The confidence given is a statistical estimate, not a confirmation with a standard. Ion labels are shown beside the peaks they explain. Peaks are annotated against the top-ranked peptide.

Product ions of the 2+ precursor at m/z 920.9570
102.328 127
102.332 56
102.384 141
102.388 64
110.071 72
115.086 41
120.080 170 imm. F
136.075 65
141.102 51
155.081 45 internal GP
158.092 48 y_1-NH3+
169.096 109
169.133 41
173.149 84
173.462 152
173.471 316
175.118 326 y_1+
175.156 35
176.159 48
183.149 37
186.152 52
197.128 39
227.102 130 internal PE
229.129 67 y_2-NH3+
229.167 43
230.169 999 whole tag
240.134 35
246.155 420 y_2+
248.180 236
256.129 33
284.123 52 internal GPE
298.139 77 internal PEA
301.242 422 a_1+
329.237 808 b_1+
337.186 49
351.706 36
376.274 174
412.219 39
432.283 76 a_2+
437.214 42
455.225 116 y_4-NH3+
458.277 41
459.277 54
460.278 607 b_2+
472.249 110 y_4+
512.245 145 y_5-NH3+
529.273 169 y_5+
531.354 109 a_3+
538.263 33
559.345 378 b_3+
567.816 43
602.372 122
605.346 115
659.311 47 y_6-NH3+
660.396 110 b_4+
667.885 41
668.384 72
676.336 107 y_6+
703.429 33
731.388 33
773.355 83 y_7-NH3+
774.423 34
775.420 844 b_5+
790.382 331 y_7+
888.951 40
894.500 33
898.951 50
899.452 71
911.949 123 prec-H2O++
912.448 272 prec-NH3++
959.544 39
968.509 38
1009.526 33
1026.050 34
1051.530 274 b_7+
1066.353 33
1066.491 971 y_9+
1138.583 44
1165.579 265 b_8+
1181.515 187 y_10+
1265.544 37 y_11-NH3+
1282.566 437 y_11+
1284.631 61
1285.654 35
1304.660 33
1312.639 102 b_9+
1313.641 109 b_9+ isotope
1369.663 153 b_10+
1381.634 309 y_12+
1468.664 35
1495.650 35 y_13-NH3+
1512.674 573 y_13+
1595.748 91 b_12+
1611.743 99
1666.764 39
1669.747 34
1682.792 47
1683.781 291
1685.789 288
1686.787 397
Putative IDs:
1) (tmt)-VMVTDFENFGPEAR - secure, 99%
Modified residues: a TMT 6/10/11-plex tag on the N-terminus
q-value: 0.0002
Observed mass: 1839.899 Da
Order not fixed by the main ion series: F6-E7, P11-E12

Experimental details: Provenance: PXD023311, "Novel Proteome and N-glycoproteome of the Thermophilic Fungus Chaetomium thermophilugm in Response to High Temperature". organism=Thermochaetoides thermophila. Recorded for this sample: strain: CGMCC 3.17990; material: mycelium; medium: CCM medium; time: 3 days growth; temperature: 30, 50 and 55 °C mixed in one TMT set; fraction: 14. Protease used: trypsin. Instrument: Q Exactive Plus (fragmentation by HCD).